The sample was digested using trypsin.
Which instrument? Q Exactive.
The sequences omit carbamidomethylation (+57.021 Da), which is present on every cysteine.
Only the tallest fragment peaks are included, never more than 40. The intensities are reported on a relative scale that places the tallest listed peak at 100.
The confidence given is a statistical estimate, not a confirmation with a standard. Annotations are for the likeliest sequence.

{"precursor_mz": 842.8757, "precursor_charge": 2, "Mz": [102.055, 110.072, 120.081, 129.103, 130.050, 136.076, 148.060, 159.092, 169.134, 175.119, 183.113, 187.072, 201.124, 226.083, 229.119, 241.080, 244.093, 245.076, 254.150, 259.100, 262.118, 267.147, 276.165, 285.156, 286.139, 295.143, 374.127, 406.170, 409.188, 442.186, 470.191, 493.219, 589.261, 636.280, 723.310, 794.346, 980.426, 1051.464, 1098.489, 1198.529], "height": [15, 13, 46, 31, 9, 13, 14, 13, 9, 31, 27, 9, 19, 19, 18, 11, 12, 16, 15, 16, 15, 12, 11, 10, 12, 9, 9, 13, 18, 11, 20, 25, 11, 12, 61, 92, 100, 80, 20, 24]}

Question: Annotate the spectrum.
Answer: 175.12 = y1 +R; 276.17 = y2 +T; 493.22 = y4 +GC; 636.28 = y5 +E(+14.02); 723.31 = y6 +S; 794.35 = y7 +A; 980.43 = y8 +W; 1051.46 = y9 +A; 1198.53 = y10 +F; 229.12 = b2 +LD; 470.19 = b5-NH3; 201.12 = a2; 262.12 = int(NF); 406.17 = int(SGNF); 120.08 = immonium F; 159.09 = immonium W

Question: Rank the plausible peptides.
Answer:
#1 LDSGNFAWASE(+14.02)GCTR: probable, 90%

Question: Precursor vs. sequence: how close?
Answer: The expected m/z is 842.8728, making the error +3.4 ppm.

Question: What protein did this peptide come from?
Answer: 40S ribosomal protein S8 (NCU08500, V5IPM8), residues 60 to 74.

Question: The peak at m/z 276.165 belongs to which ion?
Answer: mz=276.165; ion=y2; description=the last 2 residues (TR), charge 1+